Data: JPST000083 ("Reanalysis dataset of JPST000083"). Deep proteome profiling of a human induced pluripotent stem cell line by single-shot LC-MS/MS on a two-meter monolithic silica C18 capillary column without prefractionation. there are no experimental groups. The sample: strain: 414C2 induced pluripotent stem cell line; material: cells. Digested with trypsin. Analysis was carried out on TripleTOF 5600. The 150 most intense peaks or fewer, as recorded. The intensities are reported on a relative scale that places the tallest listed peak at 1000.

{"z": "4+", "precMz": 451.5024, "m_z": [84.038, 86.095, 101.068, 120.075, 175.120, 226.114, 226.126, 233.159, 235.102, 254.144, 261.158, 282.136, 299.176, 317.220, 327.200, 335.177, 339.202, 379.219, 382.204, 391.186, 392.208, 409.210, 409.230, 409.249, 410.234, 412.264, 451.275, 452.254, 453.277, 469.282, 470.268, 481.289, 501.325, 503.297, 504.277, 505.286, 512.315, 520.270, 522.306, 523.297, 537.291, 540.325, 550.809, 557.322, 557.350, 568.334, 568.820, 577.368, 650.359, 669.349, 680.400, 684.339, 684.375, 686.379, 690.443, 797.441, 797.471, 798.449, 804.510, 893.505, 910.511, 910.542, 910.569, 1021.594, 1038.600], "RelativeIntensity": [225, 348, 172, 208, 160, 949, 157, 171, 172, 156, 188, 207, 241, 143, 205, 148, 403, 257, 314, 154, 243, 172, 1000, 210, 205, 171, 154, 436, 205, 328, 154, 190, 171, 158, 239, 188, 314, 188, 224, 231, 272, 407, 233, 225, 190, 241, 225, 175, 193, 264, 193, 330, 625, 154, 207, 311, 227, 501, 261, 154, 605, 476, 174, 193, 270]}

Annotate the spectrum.
175.120 = y1 +R, 409.230 = y3 +PH, 537.291 = y4 +Q, 797.441 = y6 +IF, 910.511 = y7 +L, 1038.600 = y8 +Q, 568.334 = y9(2+) +P, 379.219 = y9(3+), 299.176 = b3 +QGI, 412.264 = b4 +L, 469.282 = b5 +G, 540.325 = b6 +A, 392.208 = y3-NH3, 520.270 = y4-NH3, 893.505 = y7-NH3, 522.306 = b6-H2O, 523.297 = b6-NH3, 650.359 = b7-H2O, 339.202 = internal PQL, 86.095 = immonium L/I, 410.234 = y3+i

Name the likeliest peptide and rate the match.
QGILGAQPQLIFQPHR
Confidence: secure

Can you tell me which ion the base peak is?
The annotation at m/z 409.230 is y3, which stands for the last 3 residues (PHR), charge 1+.

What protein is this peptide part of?
Cell cycle and apoptosis regulator protein 2 (CCAR2, Q8N163), residues 139 to 154.